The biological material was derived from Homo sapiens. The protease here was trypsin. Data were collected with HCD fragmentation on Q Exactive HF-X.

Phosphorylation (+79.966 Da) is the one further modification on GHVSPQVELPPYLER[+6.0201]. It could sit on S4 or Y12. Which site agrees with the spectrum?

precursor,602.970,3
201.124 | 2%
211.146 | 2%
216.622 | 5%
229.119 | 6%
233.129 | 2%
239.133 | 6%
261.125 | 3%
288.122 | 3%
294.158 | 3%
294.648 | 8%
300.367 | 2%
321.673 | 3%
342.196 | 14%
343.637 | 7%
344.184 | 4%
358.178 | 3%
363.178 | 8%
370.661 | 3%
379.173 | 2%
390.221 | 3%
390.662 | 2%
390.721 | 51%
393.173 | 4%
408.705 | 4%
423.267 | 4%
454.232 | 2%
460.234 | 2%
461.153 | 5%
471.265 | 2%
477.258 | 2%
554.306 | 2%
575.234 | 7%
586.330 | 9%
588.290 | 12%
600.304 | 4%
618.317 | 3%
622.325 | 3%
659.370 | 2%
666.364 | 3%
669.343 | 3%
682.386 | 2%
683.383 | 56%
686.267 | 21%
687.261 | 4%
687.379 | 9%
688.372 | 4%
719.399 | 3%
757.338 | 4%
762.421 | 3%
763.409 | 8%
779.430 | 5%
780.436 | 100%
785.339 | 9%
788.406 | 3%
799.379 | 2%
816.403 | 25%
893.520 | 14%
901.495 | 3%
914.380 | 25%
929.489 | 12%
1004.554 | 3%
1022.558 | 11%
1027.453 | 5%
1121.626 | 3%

The modification must be on S4, not on Y12, to fit y6^2+ at 390.721, y5 at 683.383 and y6 at 780.436. The answer is S4, corresponding to GHVS[+79.9663]PQVELPPYLER[+6.0201].

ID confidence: secure
Annotation:
- VE-28 internal, 201.124
- LP internal, 211.146
- VE internal, 229.119
- PY-28 internal, 233.129
- PY internal, 261.125
- b3, 294.158
- b6-98^2+, 294.648
- y5^2+, 342.196
- b6^2+, 343.637
- b7-98^2+, 344.184
- PPY internal, 358.178
- b4-98, 363.178
- y6^2+, 390.721
- b7^2+, 393.173
- b8-98^2+, 408.705
- y3, 423.267
- PQVE internal, 454.232
- b5-98, 460.234
- b4, 461.153
- LPPY internal, 471.265
- y4, 586.330
- b6-98, 588.290
- PPYLE internal, 600.304
- y5, 683.383
- b6, 686.267
- a7, 757.338
- y6-18, 762.421
- y6-17, 763.409
- y6, 780.436
- b7, 785.339
- b8-98, 816.403
- y7, 893.520
- b8, 914.380
- b9-98, 929.489
- y8-18, 1004.554
- y8, 1022.558
- b9, 1027.453
- y9, 1121.626